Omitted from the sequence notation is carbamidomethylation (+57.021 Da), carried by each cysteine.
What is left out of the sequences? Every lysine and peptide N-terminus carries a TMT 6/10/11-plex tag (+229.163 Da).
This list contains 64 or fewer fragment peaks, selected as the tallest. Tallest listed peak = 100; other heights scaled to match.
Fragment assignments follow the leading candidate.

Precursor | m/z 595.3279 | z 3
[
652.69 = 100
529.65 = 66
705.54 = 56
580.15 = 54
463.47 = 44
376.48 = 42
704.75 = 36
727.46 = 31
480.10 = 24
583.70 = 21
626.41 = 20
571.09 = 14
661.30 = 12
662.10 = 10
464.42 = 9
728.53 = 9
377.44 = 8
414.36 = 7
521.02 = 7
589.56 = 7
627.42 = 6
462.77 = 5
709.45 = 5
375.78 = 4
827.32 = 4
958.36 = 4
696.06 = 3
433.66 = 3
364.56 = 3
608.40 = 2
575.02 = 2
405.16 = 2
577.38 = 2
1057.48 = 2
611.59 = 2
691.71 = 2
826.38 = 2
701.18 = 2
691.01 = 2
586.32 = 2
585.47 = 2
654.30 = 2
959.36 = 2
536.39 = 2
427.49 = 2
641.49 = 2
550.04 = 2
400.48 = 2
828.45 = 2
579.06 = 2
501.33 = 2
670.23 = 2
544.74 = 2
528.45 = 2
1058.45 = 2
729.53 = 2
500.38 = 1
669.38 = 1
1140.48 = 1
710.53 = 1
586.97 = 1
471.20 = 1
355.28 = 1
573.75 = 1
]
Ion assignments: 376.48 (y1), 463.47 (y2), 626.41 (y3), 727.46 (y4), 826.38 (y5), 827.32 (b6), 958.36 (b7), 480.10 (b7^2+), 1057.48 (b8), 529.65 (b8^2+), 580.15 (b9^2+), 661.30 (b10^2+), 704.75 (b11^2+), 608.40 (y3-H2O), 709.45 (y4-H2O), 571.09 (b9-H2O^2+), 652.69 (b10-H2O^2+), 696.06 (b11-H2O^2+), 589.56 (precursor-H2O^3+), 377.44 (y1 isotope), 464.42 (y2 isotope), 627.42 (y3 isotope), 710.53 (y4-H2O isotope), 728.53 (y4 isotope), 828.45 (b6 isotope), 959.36 (b7 isotope), 1058.45 (b8 isotope)
Sequence: AVSPENMVTYSK
ID confidence: confident, 99%
Mods: only the fixed ones | Theoretical neutral mass: 1782.9592 Da | Share of listed intensity explained: 76% | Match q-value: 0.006 | Protein's organism: Mus musculus | Order not shown by the fragments: A1-N6

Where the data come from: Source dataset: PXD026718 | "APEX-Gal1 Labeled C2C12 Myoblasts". Derived from Mus musculus. Sample details: strain: C2C12; material: myoblast cells; treatment: APEX-galectin-1 proximity labeling; extract: streptavidin enrichment of biotinylated proteins. Proteins were cut into peptides with trypsin. Instrument = Orbitrap Fusion; fragmentation = CID. Fragment masses are of low resolution, good to about 0.5 m/z.